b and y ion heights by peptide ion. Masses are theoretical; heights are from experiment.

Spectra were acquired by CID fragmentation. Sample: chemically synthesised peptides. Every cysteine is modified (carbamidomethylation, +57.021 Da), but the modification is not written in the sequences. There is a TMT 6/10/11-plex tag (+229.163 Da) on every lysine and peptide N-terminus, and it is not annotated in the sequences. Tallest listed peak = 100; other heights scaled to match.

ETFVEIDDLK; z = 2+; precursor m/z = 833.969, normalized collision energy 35
m/z 359.213: 17 = b1
m/z 376.276: 17 = y1
m/z 416.753: 4 = y5^2
m/z 460.260: 15 = b2
m/z 489.360: 100 = y2
m/z 604.387: 57 = y3
m/z 607.329: 37 = b3
m/z 706.397: 42 = b4
m/z 719.414: 23 = y4
m/z 835.440: 13 = b5
m/z 948.524: 18 = b6
m/z 961.540: 32 = y6
m/z 1060.609: 24 = y7
m/z 1063.551: 63 = b7
m/z 1178.578: 95 = b8
m/z 1207.677: 16 = y8
m/z 1291.662: 12 = b9
m/z 1308.725: 21 = y9

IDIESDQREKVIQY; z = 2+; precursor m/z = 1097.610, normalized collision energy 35
m/z 343.254: 4 = b1
m/z 458.281: 27 = b2
m/z 571.365: 7 = b3
m/z 646.880: 18 = y8^2
m/z 658.338: 2 = b9^2
m/z 700.408: 19 = b4
m/z 704.393: 1 = y9^2
m/z 747.909: 15 = y10^2
m/z 787.440: 9 = b5
m/z 812.431: 6 = y11^2
m/z 836.967: 30 = b10^2
m/z 868.973: 72 = y12^2
m/z 879.550: 12 = y5
m/z 886.501: 29 = b11^2
m/z 902.467: 100 = b6
m/z 926.486: 9 = y13^2
m/z 943.043: 53 = b12^2
m/z 1007.073: 58 = b13^2
m/z 1008.593: 8 = y6
m/z 1030.525: 3 = b7
m/z 1164.694: 3 = y7
m/z 1186.627: 4 = b8
m/z 1292.752: 71 = y8
m/z 1315.669: 11 = b9
m/z 1407.779: 3 = y9
m/z 1494.811: 13 = y10
m/z 1623.854: 5 = y11
m/z 1736.938: 11 = y12
m/z 1771.995: 2 = b11
m/z 1851.965: 4 = y13
m/z 1885.079: 2 = b12

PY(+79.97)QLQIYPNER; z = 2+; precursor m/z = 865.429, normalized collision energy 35
m/z 304.162: 2 = y2
m/z 418.204: 2 = y3
m/z 460.235: 1 = y7^2
m/z 515.257: 85 = y4
m/z 516.777: 1 = y8^2
m/z 570.253: 6 = b2
m/z 678.321: 100 = y5
m/z 698.311: 15 = b3
m/z 702.321: 2 = y10^2
m/z 791.405: 26 = y6
m/z 811.395: 27 = b4
m/z 919.463: 20 = y7
m/z 939.454: 43 = b5
m/z 1032.547: 11 = y8
m/z 1052.538: 85 = b6
m/z 1160.606: 5 = y9
m/z 1215.601: 96 = b7
m/z 1312.654: 2 = b8
m/z 1403.635: 4 = y10
m/z 1426.697: 5 = b9
m/z 1555.740: 17 = b10